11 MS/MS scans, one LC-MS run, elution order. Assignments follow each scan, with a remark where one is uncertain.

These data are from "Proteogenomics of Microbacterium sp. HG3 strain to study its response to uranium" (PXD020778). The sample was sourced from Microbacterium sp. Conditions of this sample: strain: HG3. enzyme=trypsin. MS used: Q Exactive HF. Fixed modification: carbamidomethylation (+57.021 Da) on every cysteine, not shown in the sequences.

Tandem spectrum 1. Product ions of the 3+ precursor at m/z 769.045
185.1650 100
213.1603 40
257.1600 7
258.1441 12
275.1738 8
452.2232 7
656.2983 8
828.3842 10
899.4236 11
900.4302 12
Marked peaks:
275.1738	y2+
656.2983	y5+
828.3842	y7+
899.4236	y8+
213.1603	b2+
257.1600	y2-H2O+
258.1441	y2-NH3+
185.1650	a2+
900.4302	y8+ M+1
Interpretation: VISGVHAETHDFLATAHEDQK, 0.90
PTMs: none | Formula: C100H153N29O34 | Bonds covered: 5 of 20 | Observed mass: 2304.113 Da

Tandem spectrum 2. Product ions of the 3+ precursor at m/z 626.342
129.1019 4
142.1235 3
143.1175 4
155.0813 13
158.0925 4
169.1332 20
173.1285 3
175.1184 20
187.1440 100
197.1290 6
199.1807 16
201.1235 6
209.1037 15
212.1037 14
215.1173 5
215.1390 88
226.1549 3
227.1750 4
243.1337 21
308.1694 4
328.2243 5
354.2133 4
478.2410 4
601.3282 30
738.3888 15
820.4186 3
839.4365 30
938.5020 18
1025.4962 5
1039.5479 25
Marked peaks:
175.1184	y1+
601.3282	y5+
738.3888	y6+
839.4365	y7+
938.5020	y8+
1039.5479	y9+
215.1390	b2+
328.2243	b3+
158.0925	y1-NH3+
197.1290	b2-H2O+
187.1440	a2+
155.0813	int(GP)
173.1285	int(VT-CO)
199.1807	int(LI-CO)
201.1235	int(VT)
212.1037	int(GGP)
227.1750	int(LI)
243.1337	int(IE)
Interpretation: TLIEAGGPVTVTHPEVTR, 0.90
PTMs: none | Formula: C82H137N23O27 | Bonds covered: 8 of 17 | Observed mass: 1876.004 Da

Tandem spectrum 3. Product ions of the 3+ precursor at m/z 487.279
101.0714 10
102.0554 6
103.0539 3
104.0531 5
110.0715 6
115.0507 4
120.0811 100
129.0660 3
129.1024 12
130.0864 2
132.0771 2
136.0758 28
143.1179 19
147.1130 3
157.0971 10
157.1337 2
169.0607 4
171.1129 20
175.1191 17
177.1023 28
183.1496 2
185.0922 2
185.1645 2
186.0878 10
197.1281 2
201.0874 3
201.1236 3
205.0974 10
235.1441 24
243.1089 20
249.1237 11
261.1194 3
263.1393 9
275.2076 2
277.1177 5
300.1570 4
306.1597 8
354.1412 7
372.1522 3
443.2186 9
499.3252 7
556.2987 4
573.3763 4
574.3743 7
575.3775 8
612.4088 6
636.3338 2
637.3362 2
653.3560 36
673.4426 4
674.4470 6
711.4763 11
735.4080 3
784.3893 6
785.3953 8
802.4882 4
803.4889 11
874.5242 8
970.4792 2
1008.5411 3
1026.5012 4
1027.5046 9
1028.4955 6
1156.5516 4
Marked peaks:
147.1130	y1+
275.2076	y2+
735.4080	y6+
1008.5411	y9+
171.1129	b2+
129.1024	y1-H2O+
130.0864	y1-NH3+
143.1179	a2+
102.0554	immonium E
104.0531	immonium M
Interpretation: LGIAPSSVTEMVKK, 0.75; or LGLAPSSVTEMVKK, 0.15
The I/L forms fit the peaks equally well.
Observed mass: 1458.815 Da

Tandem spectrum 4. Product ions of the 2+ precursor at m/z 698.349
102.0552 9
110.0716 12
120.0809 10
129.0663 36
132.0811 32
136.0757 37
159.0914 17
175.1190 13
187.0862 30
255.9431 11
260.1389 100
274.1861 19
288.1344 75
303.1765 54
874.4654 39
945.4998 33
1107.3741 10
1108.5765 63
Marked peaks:
175.1190	y1+
303.1765	y2+
874.4654	y7+
945.4998	y8+
288.1344	b2+
260.1389	a2+
102.0552	immonium E
136.0757	immonium Y
159.0914	immonium W
Interpretation: TWYATEILDQR, 0.99
PTMs: none | Formula: C63H94N16O20 | Bonds covered: 5 of 10 | Observed mass: 1394.683 Da

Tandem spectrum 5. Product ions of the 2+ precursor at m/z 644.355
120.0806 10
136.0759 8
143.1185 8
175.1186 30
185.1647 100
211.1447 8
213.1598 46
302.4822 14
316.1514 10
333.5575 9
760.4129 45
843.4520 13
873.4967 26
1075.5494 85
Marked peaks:
175.1186	y1+
760.4129	y6+
873.4967	y7+
1075.5494	y9+
213.1598	b2+
185.1647	a2+
316.1514	int(LSD)
Interpretation: VLSDLGQIWTR, 0.90
PTMs: none | Formula: C58H94N16O17 | Bonds covered: 4 of 10 | Observed mass: 1286.695 Da

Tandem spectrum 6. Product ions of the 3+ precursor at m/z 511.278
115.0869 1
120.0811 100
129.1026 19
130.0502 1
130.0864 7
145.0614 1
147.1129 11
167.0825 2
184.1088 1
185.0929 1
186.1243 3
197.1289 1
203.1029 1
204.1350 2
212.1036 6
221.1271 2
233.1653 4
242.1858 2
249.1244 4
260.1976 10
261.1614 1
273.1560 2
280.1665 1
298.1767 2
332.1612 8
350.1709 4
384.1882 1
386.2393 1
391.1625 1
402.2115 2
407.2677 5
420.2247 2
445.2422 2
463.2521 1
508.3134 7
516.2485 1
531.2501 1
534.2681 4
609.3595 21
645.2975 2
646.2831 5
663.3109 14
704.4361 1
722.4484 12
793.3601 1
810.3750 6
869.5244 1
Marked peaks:
147.1129	y1+
260.1976	y2+
407.2677	y3+
204.1350	y3++
508.3134	y4+
609.3595	y5+
722.4484	y6+
869.5244	y7+
145.0614	b2+
273.1560	b3+
420.2247	b4+
534.2681	b5+
663.3109	b6+
332.1612	b6++
810.3750	b7+
129.1026	y1-H2O+
130.0864	y1-NH3+
242.1858	y2-H2O+
704.4361	y6-H2O+
402.2115	b4-H2O+
516.2485	b5-H2O+
645.2975	b6-H2O+
646.2831	b6-NH3+
793.3601	b7-NH3+
185.0929	int(TT-H2O)
186.1243	int(GK)
203.1029	int(TT)
221.1271	int(TF-CO)
233.1653	int(FL-CO)
249.1244	int(TF)
261.1614	int(FL)
350.1709	int(TTF)
391.1625	int(FNE)
120.0811	immonium F
Interpretation: SGKFNEFLTTFLK, 0.99
PTMs: none | Formula: C73H110N16O20 | Bonds covered: 11 of 12 | Observed mass: 1530.812 Da

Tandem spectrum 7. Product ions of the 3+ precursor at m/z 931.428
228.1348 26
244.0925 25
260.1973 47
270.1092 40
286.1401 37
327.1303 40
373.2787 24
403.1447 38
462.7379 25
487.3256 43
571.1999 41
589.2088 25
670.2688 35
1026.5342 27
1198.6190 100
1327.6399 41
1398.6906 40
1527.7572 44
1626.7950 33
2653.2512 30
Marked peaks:
260.1973	y2+
373.2787	y3+
487.3256	y4+
1026.5342	y8+
1198.6190	y10+
1327.6399	y11+
1398.6906	y12+
1527.7572	y13+
1626.7950	y14+
244.0925	b3+
589.2088	b6+
327.1303	b4-H2O+
571.1999	b6-H2O+
670.2688	b7-H2O+
228.1348	int(NL)
286.1401	int(DVA)
403.1447	int(DGTE)
Interpretation: ADGTEDVAIM[Oxidation]M[Oxidation]VEAEATEHSWNLIK, 0.90
PTMs: oxidation on M10 and oxidation on M11 | Formula: C118H186N30O44S2 | Bonds covered: 11 of 24 | Observed mass: 2791.262 Da

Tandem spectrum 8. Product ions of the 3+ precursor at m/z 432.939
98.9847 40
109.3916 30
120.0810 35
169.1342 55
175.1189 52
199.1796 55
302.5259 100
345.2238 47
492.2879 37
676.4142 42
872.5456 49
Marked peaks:
175.1189	y1+
345.2238	y3+
492.2879	y4+
676.4142	y6+
872.5456	y8+
199.1796	a2+
120.0810	immonium F
Interpretation: LLPTPVLAFAVR, 0.90
PTMs: none | Formula: C63H105N15O14 | Bonds covered: 5 of 11 | Observed mass: 1295.795 Da

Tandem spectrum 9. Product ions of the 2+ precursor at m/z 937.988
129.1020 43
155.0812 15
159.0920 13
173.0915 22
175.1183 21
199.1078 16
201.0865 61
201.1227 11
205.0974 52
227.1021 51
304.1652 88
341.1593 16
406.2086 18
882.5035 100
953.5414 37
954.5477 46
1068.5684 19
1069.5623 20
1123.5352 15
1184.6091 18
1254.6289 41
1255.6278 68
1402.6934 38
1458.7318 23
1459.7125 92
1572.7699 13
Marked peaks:
175.1183	y1+
882.5035	y8+
953.5414	y9+
1068.5684	y10+
1254.6289	y12+
205.0974	b2+
304.1652	b3+
1458.7318	b15+
1069.5623	y10+ M+1
Interpretation: FGVLGFADDAPSPLALER, 0.90
PTMs: none | Formula: C86H131N21O26 | Bonds covered: 8 of 17 | Observed mass: 1873.961 Da

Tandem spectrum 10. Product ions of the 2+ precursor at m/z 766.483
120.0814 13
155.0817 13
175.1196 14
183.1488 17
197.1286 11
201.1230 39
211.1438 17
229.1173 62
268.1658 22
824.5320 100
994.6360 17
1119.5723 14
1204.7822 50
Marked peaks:
175.1196	y1+
824.5320	y8+
994.6360	y10+
1204.7822	y12+
229.1173	b2+
201.1230	a2+
183.1488	int(PL-CO)
197.1286	int(VP)
211.1438	int(PL)
268.1658	int(PLG)
Interpretation: VEVPLGLPLLVGGIR, 0.90
PTMs: none | Formula: C72H126N18O18 | Bonds covered: 5 of 14 | Observed mass: 1530.951 Da

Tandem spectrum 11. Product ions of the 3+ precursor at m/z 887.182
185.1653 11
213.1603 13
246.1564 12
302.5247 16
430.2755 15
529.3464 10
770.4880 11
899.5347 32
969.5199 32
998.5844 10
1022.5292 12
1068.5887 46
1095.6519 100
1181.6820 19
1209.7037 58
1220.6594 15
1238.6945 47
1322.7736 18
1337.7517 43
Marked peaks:
246.1564	y2+
430.2755	y4+
529.3464	y5+
770.4880	y7+
899.5347	y8+
998.5844	y9+
1095.6519	y10+
1209.7037	y11+
1322.7736	y12+
213.1603	b2+
969.5199	b9+
1068.5887	b10+
1181.6820	b11+
1238.6945	b12+
1337.7517	b13+
1220.6594	b12-H2O+
185.1653	a2+
Interpretation: LVAFTHVSNVLGVINPVEQLVALAR, 0.99
PTMs: none | Formula: C122H203N33O33 | Bonds covered: 14 of 24 | Observed mass: 2658.524 Da